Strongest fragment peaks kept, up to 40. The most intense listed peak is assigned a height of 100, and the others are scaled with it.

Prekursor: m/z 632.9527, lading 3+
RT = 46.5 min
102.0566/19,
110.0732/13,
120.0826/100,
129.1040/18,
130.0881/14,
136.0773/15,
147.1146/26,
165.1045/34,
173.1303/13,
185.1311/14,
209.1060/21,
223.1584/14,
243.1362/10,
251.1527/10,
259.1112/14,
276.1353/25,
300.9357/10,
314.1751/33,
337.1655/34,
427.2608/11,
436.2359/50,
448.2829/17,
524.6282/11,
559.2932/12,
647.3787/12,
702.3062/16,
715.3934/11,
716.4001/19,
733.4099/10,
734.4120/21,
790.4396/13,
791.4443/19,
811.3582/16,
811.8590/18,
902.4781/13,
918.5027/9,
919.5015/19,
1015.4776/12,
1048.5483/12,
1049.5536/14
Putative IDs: {"FQAFGYEDHENPWEK": "90%"}
Formula: C88H113N21O27; Theoretical neutral mass: 1895.8115 Da; Share of listed intensity explained: 39%; Bonds covered: 4 of 14; Measured neutral mass: 1895.836 Da; Residues the ladder does not order: F1-Q2, A3-F4, G5-N11, P12-E14
Peaks accounted for: immonium F = 120.0826, y(1) = 147.1146, b(2) = 276.1353, immonium E = 102.0566, y(13)^2 iso1 = 811.8590, y(1)-H2O = 129.1040, y(13)^2 = 811.3582, y(11)^2 = 702.3062, immonium Y = 136.0773, b(2)-NH3 = 259.1112, y(1)-NH3 = 130.0881, immonium H = 110.0732, y(4) = 559.2932
Apparently also in the isolation window: AHQVPLSLEQNDLSTLK (3+, m/z 631.68): b(2) = 209.1060, b(3) = 337.1655, b(4) = 436.2359, y(4) = 448.2829, b(7) = 733.4099, y(7) = 790.4396, y(8) = 918.5027

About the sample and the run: Sample conditions: material: bacterial cells; medium: meat simulation medium; time: exponential growth phase. Proteins were proteolysed with trypsin. The spectra come from Q Exactive HF-X, and fragmentation was by HCD.